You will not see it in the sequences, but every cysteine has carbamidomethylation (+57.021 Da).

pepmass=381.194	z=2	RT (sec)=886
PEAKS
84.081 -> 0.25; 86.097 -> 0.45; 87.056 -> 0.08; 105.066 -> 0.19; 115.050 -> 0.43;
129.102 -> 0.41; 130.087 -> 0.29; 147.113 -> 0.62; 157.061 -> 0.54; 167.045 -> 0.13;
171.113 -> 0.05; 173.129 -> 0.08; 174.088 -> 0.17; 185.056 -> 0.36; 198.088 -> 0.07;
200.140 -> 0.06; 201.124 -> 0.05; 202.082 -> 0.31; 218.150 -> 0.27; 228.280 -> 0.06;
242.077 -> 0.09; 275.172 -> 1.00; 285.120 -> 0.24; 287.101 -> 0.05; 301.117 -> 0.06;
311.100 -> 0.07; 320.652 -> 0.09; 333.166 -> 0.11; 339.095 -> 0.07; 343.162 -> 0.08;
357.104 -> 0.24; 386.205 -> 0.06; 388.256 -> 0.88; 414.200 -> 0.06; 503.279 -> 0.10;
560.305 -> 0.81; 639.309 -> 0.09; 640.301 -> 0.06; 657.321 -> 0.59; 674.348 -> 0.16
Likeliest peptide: SNGDIGAK 99%
Elemental formula: C30H52N10O13
Calculated monoisotopic mass: 760.3715 Da
Intensity explained: 75%
Cleavages seen: 7 of 7
Precursor neutral mass: 760.373 Da
Peptide ends: one end was not made by the enzyme
Residues the ladder does not order: none
Fragment annotation:
275.172  y(3)
388.256  y(4)
560.305  y(6)
147.113  y(1)
657.321  y(7)-NH3
86.097  imm. L/I
129.102  y(1)-H2O
185.056  b(2)-NH3
202.082  b(2)
130.087  y(1)-NH3
218.150  y(2)
84.081  imm. K-NH3
357.104  b(4)-NH3
174.088  a(2)
674.348  y(7)
503.279  y(5)
242.077  b(3)-NH3
87.056  imm. N
343.162  int(GDIG)
200.140  y(2)-H2O
171.113  int(IG)
287.101  int(NGD)
201.124  y(2)-NH3

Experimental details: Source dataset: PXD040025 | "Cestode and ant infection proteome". Sample organism: Temnothorax nylanderi. Haemolymph in ammonium bicarbonate, reduced (DTT), alkylated (iodoacetamide), LysC/trypsin digested, C18 StageTip; nanoLC 50 cm C18, 90 min gradient, Orbitrap Exploris 480 Top20 DDA with HCD. Proteolytic enzyme: trypsin. Fragmentation: HCD.